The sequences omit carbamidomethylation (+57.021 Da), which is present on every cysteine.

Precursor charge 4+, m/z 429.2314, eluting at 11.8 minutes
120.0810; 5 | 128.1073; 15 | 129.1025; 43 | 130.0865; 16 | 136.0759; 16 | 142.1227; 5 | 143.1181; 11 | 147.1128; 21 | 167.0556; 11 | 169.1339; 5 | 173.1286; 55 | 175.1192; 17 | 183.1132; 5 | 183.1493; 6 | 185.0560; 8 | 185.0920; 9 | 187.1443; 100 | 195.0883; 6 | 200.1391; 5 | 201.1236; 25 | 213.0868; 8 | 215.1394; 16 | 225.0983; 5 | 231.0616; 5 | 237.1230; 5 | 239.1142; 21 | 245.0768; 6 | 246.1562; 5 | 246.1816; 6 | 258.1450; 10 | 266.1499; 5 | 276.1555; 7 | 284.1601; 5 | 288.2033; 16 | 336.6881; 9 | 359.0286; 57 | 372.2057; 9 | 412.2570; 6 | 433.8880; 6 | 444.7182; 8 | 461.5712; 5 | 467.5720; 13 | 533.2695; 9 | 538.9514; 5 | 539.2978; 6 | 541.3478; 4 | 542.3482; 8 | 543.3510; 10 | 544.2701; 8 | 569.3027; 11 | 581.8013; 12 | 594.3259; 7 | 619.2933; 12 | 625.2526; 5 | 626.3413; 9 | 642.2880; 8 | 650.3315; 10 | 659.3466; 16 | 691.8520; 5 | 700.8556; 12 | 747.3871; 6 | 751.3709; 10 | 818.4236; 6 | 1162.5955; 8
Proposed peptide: VTITHSSGLAKDEVEK
Estimated probability: 99%
Calculated mass: 1712.8945 Da | Intensity explained: 34% | Bond coverage: 10 of 15 | Protein match: Chaperone protein DnaK (dnaK, A0AAE6KSK2) | Position in protein: 492-507 | Protein's organism: Myxococcus xanthus | Neutral mass: 1712.896 Da
Fragment annotation:
  129.1025 y_1-H2O
  130.0865 y_1-NH3
  147.1128 y_1
  173.1286 a_2
  183.1132 b_2-H2O
  201.1236 b_2
  258.1450 y_2-H2O
  276.1555 y_2
  433.8880 y_12+++
  467.5720 y_13+++
  538.9514 y_15+++
  581.8013 y_11++
  619.2933 y_5
  650.3315 y_12++
  691.8520 y_13-H2O++
  700.8556 y_13++
  747.3871 y_6
  818.4236 y_7
  1162.5955 y_11

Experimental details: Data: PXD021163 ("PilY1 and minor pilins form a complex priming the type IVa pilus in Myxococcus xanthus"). Source organism: Myxococcus xanthus DK 1622. Cells lysed in 2% SLS at 95 °C, reduced (TCEP), alkylated (iodoacetamide), acetone precipitated, trypsin digested, C18 desalted; nanoLC C18 120 min gradient on Q Exactive Plus, data-dependent MS/MS, label-free quantification (iBAQ). Sample details: strain: DK1622 derivative. The digestion used trypsin.